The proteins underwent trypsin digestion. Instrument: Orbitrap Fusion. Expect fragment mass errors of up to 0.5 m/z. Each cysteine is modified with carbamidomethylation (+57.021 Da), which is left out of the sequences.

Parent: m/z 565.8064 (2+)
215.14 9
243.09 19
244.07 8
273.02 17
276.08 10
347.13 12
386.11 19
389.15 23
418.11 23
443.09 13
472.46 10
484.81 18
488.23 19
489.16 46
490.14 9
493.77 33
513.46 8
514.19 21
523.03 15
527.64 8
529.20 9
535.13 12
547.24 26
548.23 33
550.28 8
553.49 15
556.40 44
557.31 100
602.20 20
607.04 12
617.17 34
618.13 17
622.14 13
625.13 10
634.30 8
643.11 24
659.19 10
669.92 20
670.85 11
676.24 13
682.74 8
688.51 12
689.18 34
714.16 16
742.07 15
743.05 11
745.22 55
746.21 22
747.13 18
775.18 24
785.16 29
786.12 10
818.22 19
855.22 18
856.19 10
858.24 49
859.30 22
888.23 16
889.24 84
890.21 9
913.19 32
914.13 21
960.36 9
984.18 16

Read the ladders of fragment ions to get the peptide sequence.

The 2+ precursor at m/z 565.8064 corresponds to a neutral mass of 1129.598 Da.

Reading the y ions from the C-terminus, with water plus a proton (19.018) as the start:
y2 276.08: +257.06 = perhaps A + W, or C(+57.02) + P, or E + K/Q, or R + T (order unknown)
y3 389.15: +113.07 = L/I
y4 488.23: +99.08 = V
y5 617.17: +128.94 = E
y6 745.22: +128.05 = K/Q
y7 858.24: +113.02 = L/I
Remainder from the last y ion to MH+: 272.37 = an unresolved gap

Stepping through the b ions from the N-terminus, beginning from a proton (1.007):
b? 273.02: +272.01 = an unresolved gap
b? 386.11: +113.09 = L/I
b? 514.19: +128.08 = K/Q
b? 643.11: +128.92 = E
b? 742.07: +98.96 = V
b? 855.22: +113.15 = L/I
b? 984.18: +128.96 = E
Taking water and the last b ion from MH+ leaves 128.41 = K/Q

These singly charged ions give only part of the sequence: <272.01>L(K/Q)EVLE(K/Q). Mass does not tell L from I, so L stands for either.

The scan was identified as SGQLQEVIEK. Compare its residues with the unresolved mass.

272.01 Da is SGQ, whose residues add up to 272.112.
Its calculated mass is 1129.598 Da, and the precursor gives 1129.598.

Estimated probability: 99%
Assignments:
  276.08 y2+
  389.15 y3+
  488.23 y4+
  617.17 y5+
  745.22 y6+
  858.24 y7+
  493.77 y8++
  273.02 b3+
  386.11 b4+
  514.19 b5+
  643.11 b6+
  742.07 b7+
  855.22 b8+
  984.18 b9+
  625.13 b6-H2O+
  556.40 parent-H2O++
  618.13 y5+ 13C
  746.21 y6+ 13C
  856.19 b8+ 13C
  859.30 y7+ 13C